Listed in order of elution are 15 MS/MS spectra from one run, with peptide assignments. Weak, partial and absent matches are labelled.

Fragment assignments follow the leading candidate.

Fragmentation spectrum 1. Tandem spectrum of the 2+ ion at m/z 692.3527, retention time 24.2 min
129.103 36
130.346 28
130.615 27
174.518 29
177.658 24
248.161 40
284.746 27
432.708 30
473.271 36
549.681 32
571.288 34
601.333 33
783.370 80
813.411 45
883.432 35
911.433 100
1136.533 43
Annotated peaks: 248.161: y2, 473.271: y4, 601.333: y6, 813.411: y8, 571.288: b6, 783.370: b8, 911.433: b10, 1136.533: b12, 129.103: y1-H2O, 883.432: a10
Sequences that fit:
1. SGAAQRPN(deam)GAPQTK [strong, 85%]
Calculated mass: 1382.6902 Da
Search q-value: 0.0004

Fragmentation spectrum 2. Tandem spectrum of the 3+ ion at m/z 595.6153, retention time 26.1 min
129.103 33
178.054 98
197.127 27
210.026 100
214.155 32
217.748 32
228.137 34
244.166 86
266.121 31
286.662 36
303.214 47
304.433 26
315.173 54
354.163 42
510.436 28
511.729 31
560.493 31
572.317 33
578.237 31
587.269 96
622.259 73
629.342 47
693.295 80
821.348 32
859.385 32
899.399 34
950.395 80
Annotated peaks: 303.214: y2, 572.317: y5, 286.662: y5²⁺, 629.342: y6, 315.173: y6²⁺, 859.385: y8, 228.137: b2
Sequences that fit:
1. VQFHQ(deam)ERDDGPGDKR [weak, 55%]
2. VQ(deam)FHQERDDGPGDKR [very weak, 10%]

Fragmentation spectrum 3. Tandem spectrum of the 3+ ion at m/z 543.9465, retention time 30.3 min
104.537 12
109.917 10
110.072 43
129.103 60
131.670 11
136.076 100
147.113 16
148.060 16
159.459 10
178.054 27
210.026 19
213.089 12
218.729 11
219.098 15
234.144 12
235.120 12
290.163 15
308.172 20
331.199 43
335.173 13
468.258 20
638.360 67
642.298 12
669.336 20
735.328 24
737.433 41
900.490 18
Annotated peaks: 147.113: y1, 234.144: y2, 331.199: y3, 468.258: y4, 638.360: y6, 737.433: y7, 900.490: y8, 129.103: y1-H2O, 235.120: HP internal, 308.172: GIH internal, 110.072: imm H, 136.076: imm Y
Sequences that fit:
1. EKAN(deam)GASAYVGIHPSK [strong, 90%]
Calculated mass: 1628.8158 Da

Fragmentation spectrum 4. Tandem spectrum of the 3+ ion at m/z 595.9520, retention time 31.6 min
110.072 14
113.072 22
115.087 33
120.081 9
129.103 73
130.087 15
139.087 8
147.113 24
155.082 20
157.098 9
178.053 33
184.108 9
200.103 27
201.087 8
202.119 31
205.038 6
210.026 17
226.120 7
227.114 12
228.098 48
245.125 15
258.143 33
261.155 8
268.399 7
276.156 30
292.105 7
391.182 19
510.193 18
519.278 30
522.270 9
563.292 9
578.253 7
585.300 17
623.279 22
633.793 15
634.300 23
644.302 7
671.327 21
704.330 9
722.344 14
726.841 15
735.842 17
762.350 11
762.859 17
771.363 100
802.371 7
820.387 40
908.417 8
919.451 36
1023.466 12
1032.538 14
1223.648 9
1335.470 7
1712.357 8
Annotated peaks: 147.113: y1, 276.156: y2, 391.182: y3, 519.278: y4, 634.300: y5, 820.387: y6, 919.451: y7, 1032.538: y8, 585.300: y9²⁺, 671.327: y11²⁺, 735.842: y12²⁺, 771.363: y13²⁺, 633.793: b11²⁺, 129.103: y1-H2O, 130.087: y1-NH3, 258.143: y2-H2O, 802.371: y6-H2O, 726.841: y12-H2O²⁺, 762.350: y13-H2O²⁺, 762.859: y13-NH3²⁺, 227.114: b2-NH3, 201.087: AE internal, 110.072: imm H
Sequences that fit:
1. SRAEGDHLVWDKDEK selected as M+1 [strong, 90%]
Calculated mass: 1783.8489 Da
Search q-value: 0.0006

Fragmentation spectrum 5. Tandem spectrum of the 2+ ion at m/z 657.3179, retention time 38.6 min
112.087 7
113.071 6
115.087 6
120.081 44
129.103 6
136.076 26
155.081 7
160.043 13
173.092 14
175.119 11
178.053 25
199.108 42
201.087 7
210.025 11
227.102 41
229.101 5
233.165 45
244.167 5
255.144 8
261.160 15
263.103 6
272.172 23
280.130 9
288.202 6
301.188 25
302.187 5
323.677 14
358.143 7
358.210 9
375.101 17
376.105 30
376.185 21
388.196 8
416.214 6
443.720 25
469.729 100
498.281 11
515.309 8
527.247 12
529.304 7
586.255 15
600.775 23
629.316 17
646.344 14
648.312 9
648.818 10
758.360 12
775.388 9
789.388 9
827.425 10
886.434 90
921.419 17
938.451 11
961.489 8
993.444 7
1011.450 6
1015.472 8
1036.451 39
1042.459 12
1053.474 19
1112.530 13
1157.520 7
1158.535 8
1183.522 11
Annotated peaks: 175.119: y1, 272.172: y2, 515.309: y4, 646.344: y5, 323.677: y5²⁺, 775.388: y6, 388.196: y6²⁺, 938.451: y7, 469.729: y7²⁺, 1053.474: y8, 527.247: y8²⁺, 600.775: y9²⁺, 261.160: b2, 376.185: b3, 1042.459: b8, 255.144: y2-NH3, 498.281: y4-NH3, 629.316: y5-NH3, 758.360: y6-NH3, 921.419: y7-NH3, 1036.451: y8-NH3, 1183.522: y9-NH3, 233.165: a2, 648.312: p-H2O²⁺, 263.103: FD internal, 112.087: imm R-NH3, 120.081: imm F, 136.076: imm Y, 648.818: p-H2O²⁺ 13C
Sequences that fit:
1. LFDYEMSRPR [very strong, 99%]
Calculated mass: 1312.6234 Da
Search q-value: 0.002
Specificity: one end was not made by the enzyme

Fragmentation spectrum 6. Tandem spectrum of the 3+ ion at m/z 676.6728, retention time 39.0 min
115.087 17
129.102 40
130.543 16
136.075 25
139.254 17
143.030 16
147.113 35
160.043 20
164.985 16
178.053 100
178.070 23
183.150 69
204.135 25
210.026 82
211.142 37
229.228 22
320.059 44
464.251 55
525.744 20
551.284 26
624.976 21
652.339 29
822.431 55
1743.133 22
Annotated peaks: 147.113: y1, 204.135: y2, 464.251: y4, 551.284: y5, 652.339: y6, 822.431: y8, 211.142: b2, 129.102: y1-H2O, 183.150: a2, 136.075: imm Y
Sequences that fit:
1. LPIDEGHETGRGLTSPYGK selected as M+1 [strong, 90%]
Calculated mass: 2026.0120 Da
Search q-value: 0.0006

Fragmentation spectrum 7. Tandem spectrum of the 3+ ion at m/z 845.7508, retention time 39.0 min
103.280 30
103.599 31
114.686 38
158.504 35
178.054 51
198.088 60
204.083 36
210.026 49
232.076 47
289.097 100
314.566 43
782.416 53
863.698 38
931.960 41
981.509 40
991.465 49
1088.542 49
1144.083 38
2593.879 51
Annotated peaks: 991.465: y10, 931.960: y17²⁺, 981.509: y18²⁺, 1088.542: y20²⁺, 232.076: b2, 289.097: b3, 1144.083: y22-NH3²⁺, 204.083: a2
Sequences that fit:
1. AC(cam)GATIVNR(cit)TEELKESDVGTQAGK [moderate, 80%]
2. AC(cam)GATIVN(deam)RTEELKESDVGTQAGK [very weak, 10%]
The fragments leave the site open.

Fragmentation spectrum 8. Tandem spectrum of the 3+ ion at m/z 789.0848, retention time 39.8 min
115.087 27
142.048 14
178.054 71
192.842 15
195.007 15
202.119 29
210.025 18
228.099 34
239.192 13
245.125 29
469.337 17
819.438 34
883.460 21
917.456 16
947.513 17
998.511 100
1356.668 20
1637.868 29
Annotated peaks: 998.511: y9, 1637.868: y16, 819.438: y16²⁺, 883.460: y18²⁺
Sequences that fit:
1. SRAGVQ(deam)GAPALASTVPVKGPDEEK [weak, 45%]
2. SRAGVQGAPALASTVPVKGPDEEK selected as M+1 [very weak, 15%]
Deamidation and a 13C precursor both add about 1 Da.

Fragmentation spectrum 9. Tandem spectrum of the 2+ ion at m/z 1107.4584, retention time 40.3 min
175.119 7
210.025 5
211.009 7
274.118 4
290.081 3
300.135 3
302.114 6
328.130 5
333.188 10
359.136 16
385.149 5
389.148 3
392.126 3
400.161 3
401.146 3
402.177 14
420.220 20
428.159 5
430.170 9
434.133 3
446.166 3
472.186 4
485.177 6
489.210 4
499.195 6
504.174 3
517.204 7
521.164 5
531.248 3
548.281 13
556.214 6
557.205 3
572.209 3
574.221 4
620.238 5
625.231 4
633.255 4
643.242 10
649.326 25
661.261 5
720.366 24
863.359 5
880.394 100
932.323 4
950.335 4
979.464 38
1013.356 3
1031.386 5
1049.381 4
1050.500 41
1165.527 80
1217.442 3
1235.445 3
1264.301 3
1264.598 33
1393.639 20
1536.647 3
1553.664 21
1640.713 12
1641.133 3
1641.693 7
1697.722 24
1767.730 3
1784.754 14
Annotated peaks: 175.119: y1, 333.188: y3, 420.220: y4, 548.281: y5, 649.326: y6, 720.366: y7, 880.394: y8, 979.464: y9, 1050.500: y10, 1165.527: y11, 1264.598: y12, 1393.639: y13, 1553.664: y14, 1640.713: y15, 1697.722: y16, 1784.754: y17, 302.114: b3, 359.136: b4, 430.170: b5, 517.204: b6, 574.221: b7, 661.261: b8, 950.335: b10, 531.248: y5-NH3, 863.359: y8-NH3, 1536.647: y14-NH3, 1767.730: y17-NH3, 499.195: b6-H2O, 556.214: b7-H2O, 643.242: b8-H2O, 932.323: b10-H2O, 1031.386: b11-H2O, 1217.442: b13-H2O, 274.118: a3, 402.177: a5, 489.210: a6, 290.081: C(cam)E internal, 389.148: C(cam)EV internal, 392.126: SGSC(cam) internal, 434.133: GSC(cam)E internal, 504.174: C(cam)EVD internal
Sequences that fit:
1. D(-h2o)GFGASGSC(cam)EVDAVC(cam)ATQSGTR [strong, 85%]
Calculated mass: 2212.9113 Da

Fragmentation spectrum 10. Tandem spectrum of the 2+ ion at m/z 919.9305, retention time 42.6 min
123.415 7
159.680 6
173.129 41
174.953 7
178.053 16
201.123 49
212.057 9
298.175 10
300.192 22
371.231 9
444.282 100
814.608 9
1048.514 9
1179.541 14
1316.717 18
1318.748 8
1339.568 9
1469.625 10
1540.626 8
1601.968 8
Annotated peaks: 444.282: y4, 1048.514: y10, 201.123: b2, 300.192: b3, 371.231: b4, 173.129: a2, 298.175: PSI internal
Sequences that fit:
1. TVVAEC(cam)MEDSSSVPSIK [strong, 90%]
Calculated mass: 1837.8438 Da
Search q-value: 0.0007
Specificity: one end was not made by the enzyme

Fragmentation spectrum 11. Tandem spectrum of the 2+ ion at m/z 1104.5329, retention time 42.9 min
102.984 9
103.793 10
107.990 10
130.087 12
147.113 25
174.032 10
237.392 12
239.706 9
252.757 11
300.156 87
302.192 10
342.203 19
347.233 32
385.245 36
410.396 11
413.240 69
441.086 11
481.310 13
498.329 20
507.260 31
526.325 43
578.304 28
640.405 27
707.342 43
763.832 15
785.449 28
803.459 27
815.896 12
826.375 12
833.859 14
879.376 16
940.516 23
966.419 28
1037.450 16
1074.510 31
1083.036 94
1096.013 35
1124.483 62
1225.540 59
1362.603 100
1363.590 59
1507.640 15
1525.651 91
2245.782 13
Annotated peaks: 147.113: y1, 347.233: y3, 507.260: y4, 578.304: y5, 707.342: y6, 879.376: y8, 966.419: y9, 1037.450: y10, 1124.483: y11, 1225.540: y12, 1362.603: y13, 1525.651: y14, 300.156: b3, 413.240: b4, 526.325: b5, 130.087: y1-NH3, 1507.640: y14-H2O, 385.245: a4, 498.329: a5, 342.203: DLL internal
Sequences that fit:
1. LADLLRYHTSASGDEAC(cam)SLK selected as M+1 [strong, 90%]
Calculated mass: 2206.0688 Da
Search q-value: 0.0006

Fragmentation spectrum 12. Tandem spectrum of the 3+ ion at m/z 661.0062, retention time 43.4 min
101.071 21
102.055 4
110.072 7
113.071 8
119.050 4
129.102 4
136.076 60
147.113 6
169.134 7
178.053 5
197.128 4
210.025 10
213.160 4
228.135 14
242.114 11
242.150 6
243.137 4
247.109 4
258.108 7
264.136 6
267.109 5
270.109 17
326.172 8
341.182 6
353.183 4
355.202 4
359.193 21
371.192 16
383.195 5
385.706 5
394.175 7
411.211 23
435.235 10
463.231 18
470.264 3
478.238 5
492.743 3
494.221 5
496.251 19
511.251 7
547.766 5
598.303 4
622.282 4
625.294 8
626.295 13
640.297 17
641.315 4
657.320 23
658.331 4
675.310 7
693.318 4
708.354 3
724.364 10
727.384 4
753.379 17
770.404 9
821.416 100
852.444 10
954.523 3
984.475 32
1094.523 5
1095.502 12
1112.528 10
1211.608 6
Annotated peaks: 147.113: y1, 359.193: y3, 496.251: y4, 625.294: y5, 724.364: y6, 821.416: y7, 411.211: y7²⁺, 984.475: y8, 492.743: y8²⁺, 1112.528: y9, 1211.608: y10, 657.320: b5, 770.404: b6, 385.706: b6²⁺, 435.235: b7²⁺, 129.102: y1-H2O, 341.182: y3-H2O, 478.238: y4-H2O, 1094.523: y9-H2O, 1095.502: y9-NH3, 547.766: y9-H2O²⁺, 270.109: b2-NH3, 383.195: b3-NH3, 511.251: b4-NH3, 640.297: b5-NH3, 753.379: b6-NH3, 852.444: b7-NH3, 169.134: PV-CO internal, 197.128: PV internal, 213.160: LV internal, 228.135: VQ internal, 242.150: LQ internal, 258.108: QE internal, 267.109: EH internal, 326.172: PVE internal, 353.183: ELQ-H2O internal, 371.192: ELQ internal, 463.231: PVEH internal, 470.264: QELV internal, 675.310: PVEHPD internal, 101.071: imm Q, 102.055: imm E, 110.072: imm H, 136.076: imm Y
Sequences that fit:
1. R(cit)ELQELVQYPVEHPDK [very strong, 98%]
Calculated mass: 1979.9953 Da

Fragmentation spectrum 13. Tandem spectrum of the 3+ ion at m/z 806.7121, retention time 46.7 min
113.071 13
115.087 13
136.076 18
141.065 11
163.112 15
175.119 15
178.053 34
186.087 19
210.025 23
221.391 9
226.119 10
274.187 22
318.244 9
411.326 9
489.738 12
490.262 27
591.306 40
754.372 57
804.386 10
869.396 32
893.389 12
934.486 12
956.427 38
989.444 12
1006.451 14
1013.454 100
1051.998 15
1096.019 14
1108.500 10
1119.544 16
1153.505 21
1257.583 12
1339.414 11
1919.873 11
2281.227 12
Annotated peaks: 175.119: y1, 274.187: y2, 490.262: y4, 591.306: y5, 754.372: y6, 869.396: y7, 956.427: y8, 1013.454: y9, 186.087: b2, 893.389: b8, 1006.451: b9, 1119.544: b10, 989.444: b9-NH3, 136.076: imm Y
Sequences that fit:
1. ANNNNIDHLLERGSDYTSEVR selected as M+1 [very weak, 30%]
2. ANNN(deam)NIDHLLERGSDYTSEVR [very weak, 25%]
3. ANN(deam)NNIDHLLERGSDYTSEVR [very weak, 20%]
4. ANNNN(deam)IDHLLERGSDYTSEVR [very weak, 15%]
Deamidation and a 13C precursor both add about 1 Da.

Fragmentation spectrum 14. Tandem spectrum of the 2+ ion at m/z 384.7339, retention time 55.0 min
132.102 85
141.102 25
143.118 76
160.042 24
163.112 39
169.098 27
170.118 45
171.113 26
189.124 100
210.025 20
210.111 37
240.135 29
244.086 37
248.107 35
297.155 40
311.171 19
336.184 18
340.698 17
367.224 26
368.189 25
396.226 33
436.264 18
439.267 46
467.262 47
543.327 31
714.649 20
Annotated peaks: 132.102: y1, 189.124: y2, 169.098: b2, 240.135: b3, 311.171: b4, 368.189: b5, 467.262: b6, 171.113: y2-H2O, 141.102: a2, 439.267: a6, 297.155: PAAG internal, 396.226: PAAGV internal
Sequences that fit:
1. APAAGVLGL [very strong, 99%]
Calculated mass: 767.4541 Da
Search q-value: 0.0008
Specificity: one end was not made by the enzyme

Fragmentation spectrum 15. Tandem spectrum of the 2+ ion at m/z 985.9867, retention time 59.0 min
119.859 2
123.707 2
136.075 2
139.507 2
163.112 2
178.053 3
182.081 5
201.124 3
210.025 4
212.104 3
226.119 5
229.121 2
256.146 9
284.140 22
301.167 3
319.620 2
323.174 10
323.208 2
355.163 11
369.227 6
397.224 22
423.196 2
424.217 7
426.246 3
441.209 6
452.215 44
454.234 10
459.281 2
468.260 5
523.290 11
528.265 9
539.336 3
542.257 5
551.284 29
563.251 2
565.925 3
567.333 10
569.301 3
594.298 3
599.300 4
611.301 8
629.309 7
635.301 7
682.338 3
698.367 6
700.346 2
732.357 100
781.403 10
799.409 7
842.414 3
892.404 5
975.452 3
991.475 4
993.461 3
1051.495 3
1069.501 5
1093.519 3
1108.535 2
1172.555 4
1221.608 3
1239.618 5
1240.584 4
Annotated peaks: 182.081: y1, 635.301: y5, 732.357: y6, 1172.555: y10, 567.333: b5, 698.367: b6, 799.409: b7, 1239.618: b11, 781.403: b7-H2O, 1221.608: b11-H2O, 539.336: a5, 355.163: PQE internal, 397.224: PWI internal, 424.217: TQPP internal, 441.209: PNTQ internal, 452.215: PPQE internal, 468.260: APWI internal, 528.265: PWIM internal, 551.284: PPQEV internal, 629.309: PWIMT internal, 136.075: imm Y
Sequences that fit:
1. VAPWIMTPNTQPPQEVY [strong, 90%]
Calculated mass: 1969.9608 Da
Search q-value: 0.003
Specificity: one end was not made by the enzyme

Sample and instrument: Proteolysis was carried out with trypsin. Instrument: Q Exactive (fragmentation by HCD).